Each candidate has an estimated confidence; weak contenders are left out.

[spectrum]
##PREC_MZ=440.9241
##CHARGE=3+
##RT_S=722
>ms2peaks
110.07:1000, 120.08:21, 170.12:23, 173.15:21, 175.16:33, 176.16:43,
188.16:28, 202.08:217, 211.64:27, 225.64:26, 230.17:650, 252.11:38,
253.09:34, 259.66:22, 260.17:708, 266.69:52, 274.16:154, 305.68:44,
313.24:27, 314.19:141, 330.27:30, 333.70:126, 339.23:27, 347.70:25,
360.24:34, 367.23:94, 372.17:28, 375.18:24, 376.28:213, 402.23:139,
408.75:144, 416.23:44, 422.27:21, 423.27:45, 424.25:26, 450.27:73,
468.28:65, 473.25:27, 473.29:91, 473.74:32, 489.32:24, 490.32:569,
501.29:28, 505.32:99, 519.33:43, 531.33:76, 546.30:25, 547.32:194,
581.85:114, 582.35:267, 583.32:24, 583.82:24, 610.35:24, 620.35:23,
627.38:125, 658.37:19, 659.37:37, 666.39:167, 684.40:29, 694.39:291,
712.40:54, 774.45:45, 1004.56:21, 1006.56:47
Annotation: {"y1": 376.28, "y2": 490.32, "y3": 627.38, "y3²⁺": 314.19, "y4": 774.45, "b1": 367.23, "b2": 450.27, "b2²⁺": 225.64, "b3": 547.32, "b3²⁺": 274.16, "b4": 694.39, "b4²⁺": 347.70, "b5²⁺": 416.23, "b6²⁺": 473.25, "y2-NH3": 473.29, "y3-NH3": 610.35, "y3-NH3²⁺": 305.68, "a1": 339.23, "a2": 422.27, "a3": 519.33, "a4": 666.39, "HN internal": 252.11, "imm H": 110.07, "imm F": 120.08, "tag ion": 230.17}
Rank 1: (+229.16)-HT(-18.01)PFHNK(+229.16)
Reliability: likely
Competing matches: n/a
Neutral mass: 1319.750 Da

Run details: The sample was prepared from Chryseobacterium sp. P567. The peptides come from proteins digested with trypsin. Mass spectrometer: Orbitrap Exploris 480. Fragmentation method: HCD.